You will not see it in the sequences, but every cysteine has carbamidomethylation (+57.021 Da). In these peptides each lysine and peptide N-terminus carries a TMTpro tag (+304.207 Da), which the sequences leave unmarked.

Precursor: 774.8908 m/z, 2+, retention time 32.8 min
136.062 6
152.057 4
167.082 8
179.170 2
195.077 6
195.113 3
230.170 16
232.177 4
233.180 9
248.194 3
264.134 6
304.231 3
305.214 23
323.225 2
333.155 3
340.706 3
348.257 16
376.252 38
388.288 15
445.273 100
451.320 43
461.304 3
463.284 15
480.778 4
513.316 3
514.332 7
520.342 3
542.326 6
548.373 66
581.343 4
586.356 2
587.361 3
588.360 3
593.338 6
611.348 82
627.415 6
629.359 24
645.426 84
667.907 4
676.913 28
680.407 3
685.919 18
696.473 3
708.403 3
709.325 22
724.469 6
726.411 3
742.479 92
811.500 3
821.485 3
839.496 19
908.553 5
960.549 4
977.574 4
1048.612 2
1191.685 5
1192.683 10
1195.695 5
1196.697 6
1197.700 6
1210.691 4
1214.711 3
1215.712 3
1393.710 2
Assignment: AS[Phospho]PS[Phospho]PPPK, almost certain
Mods: phosphorylation on S2 and phosphorylation on S4
Theoretical neutral mass: 1547.7647 Da
Precursor error: +1.5 ppm
Explained intensity: 57%
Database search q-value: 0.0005
Marked peaks: 195.113 = int. PP; 305.214 = tag ion; 348.257 = a1; 376.252 = b1; 445.273 = b2-H3PO4; 451.320 = y1; 542.326 = b3-H3PO4; 548.373 = y2; 627.415 = y3-H2O; 645.426 = y3; 709.325 = b4-H3PO4; 724.469 = y4-H2O; 742.479 = y4; 811.500 = y5-H3PO4; 908.553 = y6-H3PO4

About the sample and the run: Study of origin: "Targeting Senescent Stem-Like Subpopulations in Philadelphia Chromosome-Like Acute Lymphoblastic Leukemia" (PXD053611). The sample material stems from Mus musculus. Recorded for this sample: run type: fraction series; material: leukemia cells from xenograft; health: CRLF2-rearranged Ph-like B-cell acute lymphoblastic leukemia; treatment: ruxolitinib in vivo; extract: TiO2 phosphopeptide enrichment; mixed channels: ruxolitinib 0, 3, 7, 28, 56 days in two xenograft models; fraction: 10. The enzyme used for digestion was trypsin. MS instrument: Q Exactive HF | fragmentation: HCD.